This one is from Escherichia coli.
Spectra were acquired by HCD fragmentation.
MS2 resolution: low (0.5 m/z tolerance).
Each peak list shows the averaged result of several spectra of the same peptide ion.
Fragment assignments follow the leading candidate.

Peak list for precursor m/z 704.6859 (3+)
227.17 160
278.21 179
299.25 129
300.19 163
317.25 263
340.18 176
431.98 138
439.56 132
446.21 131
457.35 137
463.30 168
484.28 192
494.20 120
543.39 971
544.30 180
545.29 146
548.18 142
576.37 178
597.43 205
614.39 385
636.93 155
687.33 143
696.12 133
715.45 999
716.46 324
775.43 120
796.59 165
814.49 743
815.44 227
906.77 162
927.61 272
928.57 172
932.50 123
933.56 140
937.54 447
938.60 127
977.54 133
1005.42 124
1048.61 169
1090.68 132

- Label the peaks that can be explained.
  317.25 -> y3 +LGK; 543.39 -> y5 +PE; 614.39 -> y6 +A; 715.45 -> y7 +T; 814.49 -> y8 +V; 927.61 -> y9 +L; 1090.68 -> y10 +Y; 278.21 -> b2 +YN; 463.30 -> b4 +NA; 576.37 -> b5 +L; 775.43 -> b7 +AQ; 299.25 -> y3-H2O; 597.43 -> y6-NH3; 796.59 -> y8-H2O; 1005.42 -> b9-NH3; 446.21 -> b4-NH3 or y4; 544.30 -> y5 iso1; 716.46 -> y7 iso1; 815.44 -> y8 iso1; 928.57 -> y9 iso1

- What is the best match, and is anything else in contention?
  {"YNNALAQSC(+57.02)YLVTAPELGK": "very strong, 99%"}